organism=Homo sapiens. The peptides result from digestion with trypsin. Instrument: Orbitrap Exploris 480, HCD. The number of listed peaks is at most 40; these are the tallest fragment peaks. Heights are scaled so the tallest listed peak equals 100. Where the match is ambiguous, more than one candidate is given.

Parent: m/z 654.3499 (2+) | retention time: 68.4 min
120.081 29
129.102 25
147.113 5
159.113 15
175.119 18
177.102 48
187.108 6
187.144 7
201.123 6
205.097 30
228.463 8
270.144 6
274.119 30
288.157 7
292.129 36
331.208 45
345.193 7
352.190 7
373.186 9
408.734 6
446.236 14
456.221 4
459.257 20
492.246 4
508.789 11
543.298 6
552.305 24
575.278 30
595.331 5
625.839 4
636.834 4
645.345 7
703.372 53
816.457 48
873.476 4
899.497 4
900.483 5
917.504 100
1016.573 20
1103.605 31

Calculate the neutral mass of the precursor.
Evaluating 2 × (m/z − 1.00728) gives 1306.685 Da.

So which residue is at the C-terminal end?
Arginine, written R.

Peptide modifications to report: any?
Modifications to report: none.

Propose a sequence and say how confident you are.
GFSVTLKEDGVR
Confidence in the match: firm
Close rivals: none in contention

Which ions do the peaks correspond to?
* 175.12 = y1
* 331.21 = y3
* 446.24 = y4
* 575.28 = y5
* 703.37 = y6
* 352.19 = y6++
* 816.46 = y7
* 408.73 = y7++
* 917.50 = y8
* 459.26 = y8++
* 1016.57 = y9
* 508.79 = y9++
* 1103.61 = y10
* 552.31 = y10++
* 625.84 = y11++
* 205.10 = b2
* 292.13 = b3
* 492.25 = b5
* 899.50 = y8-H2O
* 900.48 = y8-NH3
* 543.30 = y10-H2O++
* 274.12 = b3-H2O
* 373.19 = b4-H2O
* 177.10 = a2
* 645.35 = prec-H2O++
* 159.11 = int SV-CO
* 187.11 = int SV
* 201.12 = int VT
* 270.14 = int SVT-H2O
* 288.16 = int SVT
* 120.08 = Imm-F

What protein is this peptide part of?
Solute carrier family 25 member 3 (SLC25A3, Q00325), residues 106 to 117.

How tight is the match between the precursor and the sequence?
-2.2 ppm, based on a calculated m/z of 654.3513.

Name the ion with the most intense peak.
m/z: 917.504 | Ion: y8 | Description: the last 8 residues (TLKEDGVR), charge 1+

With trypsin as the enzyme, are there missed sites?
Count: 1. Location: after K7.